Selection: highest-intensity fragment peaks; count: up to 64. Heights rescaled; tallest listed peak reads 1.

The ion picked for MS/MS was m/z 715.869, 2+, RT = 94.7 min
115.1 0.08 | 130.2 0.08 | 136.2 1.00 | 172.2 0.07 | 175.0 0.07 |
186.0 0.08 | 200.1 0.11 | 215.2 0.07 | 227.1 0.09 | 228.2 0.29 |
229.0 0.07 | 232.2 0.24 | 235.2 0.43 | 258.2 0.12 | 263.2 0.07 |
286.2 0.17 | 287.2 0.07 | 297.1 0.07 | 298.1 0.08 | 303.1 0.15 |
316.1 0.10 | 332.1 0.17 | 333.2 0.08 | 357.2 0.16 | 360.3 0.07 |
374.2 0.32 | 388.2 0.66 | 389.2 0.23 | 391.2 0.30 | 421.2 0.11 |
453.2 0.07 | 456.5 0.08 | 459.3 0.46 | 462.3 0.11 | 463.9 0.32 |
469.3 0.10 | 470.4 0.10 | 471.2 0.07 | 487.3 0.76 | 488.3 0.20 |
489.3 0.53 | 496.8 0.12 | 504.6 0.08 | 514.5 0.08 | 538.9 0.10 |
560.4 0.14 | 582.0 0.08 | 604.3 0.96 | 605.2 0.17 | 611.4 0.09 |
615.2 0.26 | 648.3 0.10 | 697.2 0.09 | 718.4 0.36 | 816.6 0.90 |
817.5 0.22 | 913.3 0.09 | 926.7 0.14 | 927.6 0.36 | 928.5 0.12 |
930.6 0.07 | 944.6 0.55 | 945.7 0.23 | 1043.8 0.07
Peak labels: {"175.0": "y1 +R", "232.2": "y2 +G", "303.1": "y3 +A", "374.2": "y4 +A", "489.3": "y5 +D", "604.3": "y6 +D", "816.6": "y8 +VI", "944.6": "y9 +Q", "1043.8": "y10 +V", "388.2": "b3 +[Gln->pyro-Glu]-QIY", "487.3": "b4 +V", "615.2": "b5 +Q", "215.2": "y2-NH3", "286.2": "y3-NH3", "357.2": "y4-NH3", "469.3": "b4-H2O", "360.3": "a3", "459.3": "a4", "136.2": "Imm-Y", "389.2": "b3 isotope", "488.3": "b4 isotope", "605.2": "y6 isotope", "817.5": "y8 isotope", "945.7": "y9 isotope"}
What it could be: {"[Gln->pyro-Glu]-QIYVQVIDDAAGR": "very strong, 99%"}
Share of listed intensity explained: 62%
Bonds covered: 9 of 12
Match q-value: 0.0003
From protein: Large ribosomal subunit protein uL18 (rplR, A9W4S4)
Position in protein: 37-49
Organism: Methylorubrum extorquens
Precursor neutral mass: 1429.723 Da
Order not fixed by the main ion series: Q1-Y3, V6-I7

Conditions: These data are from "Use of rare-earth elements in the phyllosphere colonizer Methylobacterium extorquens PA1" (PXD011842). In terms of species, the sample is from Methylorubrum extorquens PA1. Conditions of this sample: strain: PA1; material: bacterial cells. Peptides were produced with trypsin as the protease. Spectra were recorded on Orbitrap Fusion using HCD fragmentation. MS2 resolution: low (0.5 m/z tolerance).